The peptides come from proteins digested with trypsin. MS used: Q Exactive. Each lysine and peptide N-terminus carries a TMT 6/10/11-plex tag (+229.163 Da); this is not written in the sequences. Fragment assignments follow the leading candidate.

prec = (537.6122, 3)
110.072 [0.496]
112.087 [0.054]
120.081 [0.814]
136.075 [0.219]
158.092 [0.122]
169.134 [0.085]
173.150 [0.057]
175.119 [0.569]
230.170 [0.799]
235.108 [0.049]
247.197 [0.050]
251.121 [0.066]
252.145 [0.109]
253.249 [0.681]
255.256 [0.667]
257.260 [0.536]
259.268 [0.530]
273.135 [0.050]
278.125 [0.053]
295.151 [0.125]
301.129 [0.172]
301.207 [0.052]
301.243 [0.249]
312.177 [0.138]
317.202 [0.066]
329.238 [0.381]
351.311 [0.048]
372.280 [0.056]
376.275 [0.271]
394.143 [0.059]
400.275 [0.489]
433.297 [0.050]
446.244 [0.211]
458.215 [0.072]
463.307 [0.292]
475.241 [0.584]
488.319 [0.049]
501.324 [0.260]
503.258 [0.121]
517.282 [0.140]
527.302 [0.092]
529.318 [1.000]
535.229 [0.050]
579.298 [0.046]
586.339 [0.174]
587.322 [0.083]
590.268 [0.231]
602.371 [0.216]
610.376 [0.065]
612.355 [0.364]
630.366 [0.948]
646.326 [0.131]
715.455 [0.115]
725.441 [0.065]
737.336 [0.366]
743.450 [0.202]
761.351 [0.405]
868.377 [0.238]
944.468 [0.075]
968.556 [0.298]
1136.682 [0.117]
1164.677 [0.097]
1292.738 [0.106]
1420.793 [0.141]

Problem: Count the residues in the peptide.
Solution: The peptide is 11 residues long.

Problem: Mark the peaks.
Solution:
110.072: H immonium
112.087: R-NH3 immonium
120.081: F immonium
136.075: Y immonium
158.092: y1-NH3
175.119: y1
230.170: cleaved tag
273.135: internal YH-CO
295.151: y2-NH3
301.129: internal YH
301.243: a1
312.177: y2
329.238: b1
372.280: a2
394.143: internal MFD
400.275: b2
458.215: y3-NH3
475.241: y3
501.324: a3
529.318: b3
590.268: y4
602.371: a4
612.355: b4-H2O
630.366: b4
715.455: a5
725.441: b5-H2O
737.336: y5
743.450: b5
868.377: y6

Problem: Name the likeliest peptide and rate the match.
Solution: VAETLMFDYHR 0.99

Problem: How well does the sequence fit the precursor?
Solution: The m/z calculates to 537.6115, so the error is +1.4 ppm.

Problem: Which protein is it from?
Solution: UDP-glucuronate decarboxylase (KIW84_075953, A0A9D4VY63, Pisum sativum), residues 193 to 203 (not unique: other genes encoding it, 2).

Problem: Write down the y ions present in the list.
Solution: y1, y2, y3, y4, y5 and y6.